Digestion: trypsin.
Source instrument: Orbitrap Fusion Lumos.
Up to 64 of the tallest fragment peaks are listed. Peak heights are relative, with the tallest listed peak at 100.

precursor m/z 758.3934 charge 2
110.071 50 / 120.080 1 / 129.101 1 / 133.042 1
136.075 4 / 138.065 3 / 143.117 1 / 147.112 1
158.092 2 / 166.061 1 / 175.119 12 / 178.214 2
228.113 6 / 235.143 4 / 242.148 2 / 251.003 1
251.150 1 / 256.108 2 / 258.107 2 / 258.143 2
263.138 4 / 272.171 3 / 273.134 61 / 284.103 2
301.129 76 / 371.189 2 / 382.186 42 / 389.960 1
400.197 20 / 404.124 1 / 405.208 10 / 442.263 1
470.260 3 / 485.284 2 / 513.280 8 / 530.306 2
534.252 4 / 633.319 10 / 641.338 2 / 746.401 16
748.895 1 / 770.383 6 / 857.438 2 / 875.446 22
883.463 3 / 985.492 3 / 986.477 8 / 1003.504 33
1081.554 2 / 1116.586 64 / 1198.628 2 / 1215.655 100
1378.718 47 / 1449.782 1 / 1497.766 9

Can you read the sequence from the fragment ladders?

The neutral mass of the precursor (m/z 758.3934, 2+) is 1514.772 Da.

y ladder (C-terminus first), start = water + proton (19.018):
y1 175.119: +156.101 = R
y3 405.208: +230.089 = a mass that would fit E + T, or M + V
y4 534.252: +129.044 = E
y5 633.319: +99.067 = V
y6 746.401: +113.082 = L/I
y7 875.446: +129.045 = E
y8 1003.504: +128.058 = Q
y9 1116.586: +113.082 = L/I
y10 1215.655: +99.069 = V
y11 1378.718: +163.063 = Y
Delta (MH+ - last y): 137.06 = H

b series, reading in from the N-terminus, initial value a proton (1.007):
b2 301.129: +300.122 = a mass that would fit H + Y, or N + W
b3 400.197: +99.068 = V
b4 513.280: +113.083 = L/I
b5 641.338: +128.058 = Q
b6 770.383: +129.045 = E
b7 883.463: +113.080 = L/I

The steps fix HYVLQELVE{230.089}R, where a mass stands for residues that they leave open. L stands for leucine or isoleucine, which have the same mass.

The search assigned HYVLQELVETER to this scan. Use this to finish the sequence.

The gap of 230.089 is TE, calculated 230.090.
Total: 1514.773 Da calculated, 1514.772 Da from the precursor.

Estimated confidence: 0.99
Marked peaks: y1 at 175.119, y3 at 405.208, y4 at 534.252, y5 at 633.319, y6 at 746.401, y7 at 875.446, y8 at 1003.504, y9 at 1116.586, y10 at 1215.655, y11 at 1378.718, b2 at 301.129, b3 at 400.197, b4 at 513.280, b5 at 641.338, b6 at 770.383, b7 at 883.463, y1-NH3 at 158.092, y7-H2O at 857.438, y8-H2O at 985.492, y8-NH3 at 986.477, y10-NH3 at 1198.628, b3-H2O at 382.186, a2 at 273.134, a4 at 485.284, internal YV-CO at 235.143, internal LQ at 242.148, internal QE at 258.107, internal YV at 263.138, internal LQE at 371.189, internal VLQE at 470.260, imm H at 110.071, imm Y at 136.075